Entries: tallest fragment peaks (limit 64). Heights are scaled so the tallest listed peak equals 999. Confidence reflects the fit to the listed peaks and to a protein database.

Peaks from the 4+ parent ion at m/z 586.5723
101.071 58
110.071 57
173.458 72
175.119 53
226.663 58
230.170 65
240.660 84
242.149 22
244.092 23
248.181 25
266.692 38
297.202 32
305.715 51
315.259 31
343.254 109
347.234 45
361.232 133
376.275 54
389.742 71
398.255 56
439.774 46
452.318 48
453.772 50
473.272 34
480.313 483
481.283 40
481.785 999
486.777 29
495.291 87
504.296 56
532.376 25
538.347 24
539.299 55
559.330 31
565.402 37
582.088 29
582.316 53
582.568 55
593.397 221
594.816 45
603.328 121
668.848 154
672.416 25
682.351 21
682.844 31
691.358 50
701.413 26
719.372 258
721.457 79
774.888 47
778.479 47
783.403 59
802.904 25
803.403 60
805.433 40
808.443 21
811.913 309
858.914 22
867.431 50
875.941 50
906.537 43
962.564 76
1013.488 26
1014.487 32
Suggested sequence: [TMT6plex]-LHLQGQTMQDPFGEK[TMT6plex]R
Confidence: 99%
Alternatives: none in contention
Elemental formula: C97[13C]8H169N27[15N]2O29S | Calculated mass: 2342.2571 Da | Error: +1.3 ppm | Intensity explained: 86% | Taxon: Homo sapiens
Assignments:
101.071 58 Q immonium
110.071 57 H immonium
173.458 72 n/a
175.119 53 y1
226.663 58 n/a
230.170 65 intact tag
240.660 84 b2++
242.149 22 LQ internal
244.092 23 QD internal
248.181 25 n/a
266.692 38 y2++
297.202 32 b3++
305.715 51 n/a
315.259 31 a1
343.254 109 b1
347.234 45 n/a
361.232 133 b4++
376.275 54 n/a
389.742 71 b5++
398.255 56 n/a
439.774 46 n/a
452.318 48 a2
453.772 50 b6++
473.272 34 y6-NH3++
480.313 483 b2
481.283 40 n/a
481.785 999 y6++
486.777 29 n/a
495.291 87 b7-H2O++
504.296 56 b7++
532.376 25 y2
538.347 24 n/a
539.299 55 y7++
559.330 31 n/a
565.402 37 a3
582.088 29 n/a
582.316 53 prec-NH3++++
582.568 55 prec-NH3++++ M+1
593.397 221 b3
594.816 45 y8-NH3++
603.328 121 y8++
668.848 154 y9++
672.416 25 n/a
682.351 21 b10-H2O++
682.844 31 b10-NH3++
691.358 50 b10++
701.413 26 y4-NH3
719.372 258 y10++
721.457 79 b4
774.888 47 y11-NH3++
778.479 47 b5
783.403 59 y11++
802.904 25 y12-H2O++
803.403 60 y12-NH3++
805.433 40 n/a
808.443 21 n/a
811.913 309 y12++
858.914 22 n/a
867.431 50 y13-NH3++
875.941 50 y13++
906.537 43 b6
962.564 76 y6
1013.488 26 n/a
1014.487 32 n/a

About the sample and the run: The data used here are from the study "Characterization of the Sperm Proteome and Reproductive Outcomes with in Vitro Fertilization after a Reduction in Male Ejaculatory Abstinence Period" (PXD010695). The biological material was derived from Homo sapiens. Conditions of this sample: material: sperm from semen; clinical group: normal. Proteolysis was carried out with trypsin. Instrument = Orbitrap Fusion; fragmentation = HCD.